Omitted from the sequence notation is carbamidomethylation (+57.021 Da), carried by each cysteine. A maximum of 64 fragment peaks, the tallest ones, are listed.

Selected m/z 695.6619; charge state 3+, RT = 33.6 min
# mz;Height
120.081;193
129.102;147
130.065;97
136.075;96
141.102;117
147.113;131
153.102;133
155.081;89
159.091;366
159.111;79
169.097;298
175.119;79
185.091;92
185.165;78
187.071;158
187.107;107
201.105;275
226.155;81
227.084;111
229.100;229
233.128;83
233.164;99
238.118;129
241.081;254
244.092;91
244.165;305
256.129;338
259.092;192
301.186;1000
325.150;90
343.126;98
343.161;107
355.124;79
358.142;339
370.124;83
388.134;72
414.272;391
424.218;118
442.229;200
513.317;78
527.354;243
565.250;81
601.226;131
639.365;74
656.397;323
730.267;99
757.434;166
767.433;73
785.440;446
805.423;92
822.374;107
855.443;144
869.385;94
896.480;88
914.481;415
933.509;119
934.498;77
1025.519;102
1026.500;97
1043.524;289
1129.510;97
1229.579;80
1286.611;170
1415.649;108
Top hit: VSSPAPMEGGEEEEELLGPK
Match confidence: 0.99
Chemical formula: C88H141N21O35S
Backbone bonds with an ion: 14 of 19
Species: Homo sapiens
Precursor neutral mass: 2083.964 Da
What each peak is: y1 = 147.113, y2 = 244.165, y3 = 301.186, y4 = 414.272, y5 = 527.354, y6 = 656.397, y7 = 785.440, y8 = 914.481, y9 = 1043.524, y11 = 1229.579, y12 = 1286.611, y13 = 1415.649, y15++ = 822.374, b2 = 187.107, b5 = 442.229, y1-H2O = 129.102, y2-H2O = 226.155, y6-NH3 = 639.365, y7-H2O = 767.433, y9-H2O = 1025.519, y9-NH3 = 1026.500, b2-H2O = 169.097, b3-H2O = 256.129, b5-H2O = 424.218, a2 = 159.111, int(GP) = 155.081, int(SP) = 185.091, int(EG) = 187.071, int(PM-CO) = 201.105, int(PM) = 229.100, int(EE-H2O) = 241.081, int(EGG) = 244.092, int(EE) = 259.092, int(SSPA) = 343.161, int(PME) = 358.142, int(EEE-H2O) = 370.124, int(EEE) = 388.134, int(PMEGGE) = 601.226

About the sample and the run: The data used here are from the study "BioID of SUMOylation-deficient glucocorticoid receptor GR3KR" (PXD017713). The sample was prepared from Homo sapiens. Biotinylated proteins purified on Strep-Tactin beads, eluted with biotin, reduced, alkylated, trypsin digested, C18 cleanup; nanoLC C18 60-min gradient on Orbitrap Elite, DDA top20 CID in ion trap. Enzyme used for proteolysis: trypsin. Data were collected with HCD fragmentation on LTQ Orbitrap Elite.